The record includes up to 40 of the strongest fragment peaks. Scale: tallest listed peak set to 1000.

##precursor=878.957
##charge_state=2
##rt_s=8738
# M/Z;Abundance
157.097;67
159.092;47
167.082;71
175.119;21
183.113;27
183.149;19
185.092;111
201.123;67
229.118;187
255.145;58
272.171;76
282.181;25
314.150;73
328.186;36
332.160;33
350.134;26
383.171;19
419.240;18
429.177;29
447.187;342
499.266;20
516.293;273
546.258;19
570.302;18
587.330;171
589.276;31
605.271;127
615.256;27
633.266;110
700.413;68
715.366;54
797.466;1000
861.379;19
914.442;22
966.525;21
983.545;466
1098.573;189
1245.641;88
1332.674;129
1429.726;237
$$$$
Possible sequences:
  LDVPSFDWPIAPFPR (confidence 99%)
Mods: none; Theoretical neutral mass: 1755.8984 Da; Share of listed intensity explained: 92%; Cleavages seen: 13 of 14; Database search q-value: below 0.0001; Protein's organism: Dicentrarchus labrax; Precursor neutral mass: 1755.899 Da; Order not shown by the fragments: L1-D2
Explained peaks: 175.12 is y1; 272.17 is y2; 419.24 is y3; 516.29 is y4; 587.33 is y5; 700.41 is y6; 797.47 is y7; 983.55 is y8; 1098.57 is y9; 1245.64 is y10; 1332.67 is y11; 1429.73 is y12; 715.37 is y12++; 229.12 is b2; 328.19 is b3; 255.15 is y2-NH3; 499.27 is y4-NH3; 570.30 is y5-NH3; 966.53 is y8-NH3; 201.12 is a2; 157.10 is PS-CO internal; 167.08 is PS-H2O internal; 185.09 is PS internal; 282.18 is PIA internal; 314.15 is PSF-H2O internal; 332.16 is PSF internal; 350.13 is SFD internal; 447.19 is PSFD internal; 633.27 is PSFDW internal; 159.09 is Imm-W

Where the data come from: Origin (species): Dicentrarchus labrax. Conditions of this sample: material: liver; time: 85 days of feeding. enzyme=trypsin. The mass spectrometer used for acquisition was Q Exactive.